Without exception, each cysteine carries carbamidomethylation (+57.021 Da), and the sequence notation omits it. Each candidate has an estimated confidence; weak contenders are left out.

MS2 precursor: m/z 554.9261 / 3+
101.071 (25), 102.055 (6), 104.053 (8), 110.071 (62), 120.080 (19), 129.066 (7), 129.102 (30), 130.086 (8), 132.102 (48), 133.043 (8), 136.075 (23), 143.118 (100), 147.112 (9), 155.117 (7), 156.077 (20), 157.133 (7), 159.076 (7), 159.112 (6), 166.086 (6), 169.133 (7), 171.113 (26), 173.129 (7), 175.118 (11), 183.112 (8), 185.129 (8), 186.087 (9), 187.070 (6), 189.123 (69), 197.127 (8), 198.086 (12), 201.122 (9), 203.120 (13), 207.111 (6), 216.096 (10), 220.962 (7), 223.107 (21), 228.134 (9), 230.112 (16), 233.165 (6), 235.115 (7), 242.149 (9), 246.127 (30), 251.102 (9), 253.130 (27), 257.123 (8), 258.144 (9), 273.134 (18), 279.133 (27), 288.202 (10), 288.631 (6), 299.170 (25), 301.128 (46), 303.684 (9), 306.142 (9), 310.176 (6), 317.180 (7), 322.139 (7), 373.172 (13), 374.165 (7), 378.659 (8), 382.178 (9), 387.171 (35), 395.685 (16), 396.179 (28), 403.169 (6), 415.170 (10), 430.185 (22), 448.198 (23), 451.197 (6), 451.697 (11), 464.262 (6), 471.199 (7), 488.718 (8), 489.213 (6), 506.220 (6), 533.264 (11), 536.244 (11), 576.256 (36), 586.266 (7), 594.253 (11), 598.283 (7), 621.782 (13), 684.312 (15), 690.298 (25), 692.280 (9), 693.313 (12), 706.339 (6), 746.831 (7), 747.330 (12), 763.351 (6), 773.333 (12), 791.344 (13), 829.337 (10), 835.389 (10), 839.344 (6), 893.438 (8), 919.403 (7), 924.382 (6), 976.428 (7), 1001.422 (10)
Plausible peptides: {"GISYAAVATHADNCGR": "99%"}
PTMs: only the fixed ones
Chemical formula: C68H107N23O24S
Theoretical neutral mass: 1661.7580 Da
Precursor error: -0.9 ppm
Cleavages seen: 9 of 15
Explained peaks: 143.118 = a2; 110.071 = imm(H); 171.113 = b2; 136.075 = imm(Y); 621.782 = y12++; 747.330 = y14++ M+1; 175.118 = y1; 415.170 = y7++; 829.337 = y7; 1001.422 = y9; 242.149 = int(AAV); 692.280 = y6; 306.142 = int(YAA); 258.144 = b3; 133.043 = imm(C(cam)); 322.139 = int(SYA); 586.266 = y11++; 746.831 = y14++; 506.220 = y4

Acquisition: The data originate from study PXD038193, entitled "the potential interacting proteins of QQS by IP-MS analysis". The origin of the sample is Arabidopsis thaliana. Experimental condition: material: anthers; time: flower stage 12-15; genotype: wild type; extract: anti-FLAG immunoprecipitation. Enzyme: trypsin. Which instrument and fragmentation? LTQ and HCD.